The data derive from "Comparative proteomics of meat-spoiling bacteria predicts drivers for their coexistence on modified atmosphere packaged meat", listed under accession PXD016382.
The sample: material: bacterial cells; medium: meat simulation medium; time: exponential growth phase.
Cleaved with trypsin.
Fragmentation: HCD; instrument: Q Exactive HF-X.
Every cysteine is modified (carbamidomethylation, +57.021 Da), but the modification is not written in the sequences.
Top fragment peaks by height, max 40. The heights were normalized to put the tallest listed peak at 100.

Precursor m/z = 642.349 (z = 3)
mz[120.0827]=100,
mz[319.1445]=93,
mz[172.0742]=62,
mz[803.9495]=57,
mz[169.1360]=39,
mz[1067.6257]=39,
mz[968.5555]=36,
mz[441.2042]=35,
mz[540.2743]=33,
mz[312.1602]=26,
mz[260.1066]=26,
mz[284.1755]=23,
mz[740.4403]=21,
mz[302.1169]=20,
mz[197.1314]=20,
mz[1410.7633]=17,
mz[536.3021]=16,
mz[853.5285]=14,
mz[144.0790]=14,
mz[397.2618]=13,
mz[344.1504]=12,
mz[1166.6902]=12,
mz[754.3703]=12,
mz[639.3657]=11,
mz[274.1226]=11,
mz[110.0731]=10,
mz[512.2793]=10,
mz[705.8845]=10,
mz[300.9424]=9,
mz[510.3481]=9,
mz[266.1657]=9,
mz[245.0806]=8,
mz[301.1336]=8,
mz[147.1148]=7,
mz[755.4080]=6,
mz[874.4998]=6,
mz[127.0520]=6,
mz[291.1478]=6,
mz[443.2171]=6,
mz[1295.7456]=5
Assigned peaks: {"immonium H": 110.0731, "immonium F": 120.0827, "a2": 144.0790, "y1": 147.1148, "PV-28 internal": 169.1360, "b2": 172.0742, "PV internal": 197.1314, "DE internal": 245.0806, "y2-18": 266.1657, "y2": 284.1755, "a3": 291.1478, "b3-18": 301.1336, "b3-17": 302.1169, "PVD internal": 312.1602, "b3": 319.1445, "VDE internal": 344.1504, "y3": 397.2618, "PVDE internal": 441.2042, "VDEV internal": 443.2171, "y4": 510.3481, "y14^3+": 536.3021, "PVDEV internal": 540.2743, "y11-18^2+": 639.3657, "y12^2+": 705.8845, "y6": 740.4403, "y14^2+": 803.9495, "y7": 853.5285, "y8": 968.5555, "y9": 1067.6257, "y10": 1166.6902, "y11": 1295.7456, "y12": 1410.7633}
Peptide call: NGFPVDEVVDLTEILHK
Certainty: 0.99
PTMs: none
Elemental formula: C87H137N21O28
Explained intensity: 90%
Backbone bonds with an ion: 13 of 16
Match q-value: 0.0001
Taxon: Brochothrix thermosphacta
Measured neutral mass: 1924.025 Da
Residues whose order the peaks leave open: N1-G2, P4-V5, T12-E13